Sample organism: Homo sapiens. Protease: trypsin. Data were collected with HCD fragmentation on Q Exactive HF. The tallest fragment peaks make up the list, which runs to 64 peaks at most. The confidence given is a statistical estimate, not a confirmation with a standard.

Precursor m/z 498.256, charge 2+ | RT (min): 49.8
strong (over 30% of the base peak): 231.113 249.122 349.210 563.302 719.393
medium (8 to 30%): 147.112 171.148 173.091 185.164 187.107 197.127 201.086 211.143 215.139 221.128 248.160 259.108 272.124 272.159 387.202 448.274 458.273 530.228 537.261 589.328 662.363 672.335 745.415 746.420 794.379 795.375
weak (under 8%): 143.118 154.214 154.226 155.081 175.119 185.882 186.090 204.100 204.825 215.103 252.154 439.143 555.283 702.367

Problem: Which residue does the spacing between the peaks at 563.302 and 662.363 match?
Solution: The peaks are 99.061 apart, matching valine (V) with residue mass 99.068.

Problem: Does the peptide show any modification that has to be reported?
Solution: No reportable modification.

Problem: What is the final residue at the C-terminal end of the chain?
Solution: Lysine, K.

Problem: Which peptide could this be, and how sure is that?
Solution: EFGVDVTTK (secure)

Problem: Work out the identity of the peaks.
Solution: 147.112 -> y1, 248.160 -> y2, 349.210 -> y3, 448.274 -> y4, 563.302 -> y5, 662.363 -> y6, 719.393 -> y7, 702.367 -> y7-NH3, 259.108 -> b2-H2O, 530.228 -> b5-H2O, 249.122 -> a2, 187.107 -> int VD-CO, 215.103 -> int VD, 272.124 -> int GVD

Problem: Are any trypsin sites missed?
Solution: Zero.

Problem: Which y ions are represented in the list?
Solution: y1, y2, y3, y4, y5, y6 and y7.

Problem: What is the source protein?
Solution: Bifunctional phosphoribosylaminoimidazole carboxylase/phosphoribosylaminoimidazole succinocarboxamide synthetase (PAICS, P22234), residues 193 to 201.